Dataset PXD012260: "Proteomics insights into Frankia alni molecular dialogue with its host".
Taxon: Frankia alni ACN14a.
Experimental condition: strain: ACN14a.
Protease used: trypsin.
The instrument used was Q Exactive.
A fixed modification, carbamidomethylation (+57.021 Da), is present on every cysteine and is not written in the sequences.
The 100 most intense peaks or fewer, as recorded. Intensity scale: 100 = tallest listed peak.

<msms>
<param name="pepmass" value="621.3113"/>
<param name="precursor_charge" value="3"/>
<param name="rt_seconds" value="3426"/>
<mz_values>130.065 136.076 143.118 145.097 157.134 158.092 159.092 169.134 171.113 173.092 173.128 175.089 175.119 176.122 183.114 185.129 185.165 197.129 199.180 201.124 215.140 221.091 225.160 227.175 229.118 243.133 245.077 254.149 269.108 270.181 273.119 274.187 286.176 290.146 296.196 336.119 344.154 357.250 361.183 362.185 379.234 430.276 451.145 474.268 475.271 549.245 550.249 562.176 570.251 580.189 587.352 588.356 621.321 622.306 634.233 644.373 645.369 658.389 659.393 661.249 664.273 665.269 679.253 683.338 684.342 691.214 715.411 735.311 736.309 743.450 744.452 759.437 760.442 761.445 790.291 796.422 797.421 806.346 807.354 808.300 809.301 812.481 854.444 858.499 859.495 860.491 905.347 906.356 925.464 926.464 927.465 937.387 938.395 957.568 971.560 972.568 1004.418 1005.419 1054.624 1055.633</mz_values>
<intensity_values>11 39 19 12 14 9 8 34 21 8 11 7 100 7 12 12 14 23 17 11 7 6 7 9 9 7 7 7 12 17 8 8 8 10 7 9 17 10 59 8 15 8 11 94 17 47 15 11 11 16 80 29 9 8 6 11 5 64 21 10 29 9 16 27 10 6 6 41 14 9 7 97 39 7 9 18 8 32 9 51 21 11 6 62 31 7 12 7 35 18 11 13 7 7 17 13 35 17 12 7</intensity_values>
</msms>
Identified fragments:
136.08,immonium Y
145.10,internal TA-CO
157.13,internal AI-CO
158.09,y1-NH3
169.13,internal PV-CO
173.09,internal TA
173.13,internal VT-CO
175.12,y1
176.12,y1 M+1
183.11,internal VT-H2O
185.13,internal AI
197.13,internal PV
199.18,internal II-CO
201.12,internal VT
221.09,b2
227.18,internal II
229.12,internal EV
245.08,internal DE
273.12,y2-NH3
286.18,internal TAI
290.15,y2
296.20,internal PVV
336.12,b3
344.15,y3-NH3
361.18,y3
362.19,y3 M+1
451.15,b4
474.27,y4
475.27,y4 M+1
562.18,b5-H2O
580.19,b5
587.35,y5
588.36,y5 M+1
658.39,y6
659.39,y6 M+1
661.25,b6-H2O
679.25,b6
759.44,y7
760.44,y7 M+1
761.45,y7 M+2
790.29,b7-H2O
808.30,b7
809.30,b7 M+1
858.50,y8
859.50,y8 M+1
860.49,y8 M+2
905.35,b8
906.36,b8 M+1
957.57,y9
1004.42,b9
1005.42,b9 M+1
1054.62,y10
1055.63,y10 M+1
Proposed sequence: YGDDEVEPVVTAIIADR
Match probability: 0.99
Also possible: none close
PTMs: none
Theoretical neutral mass: 1860.9105 Da
Share of listed intensity explained: 66%
Source protein: Proteasome subunit beta (prcB, Q0RLT7)
Location: 252-268
Stretches of unproven order: Y1-G2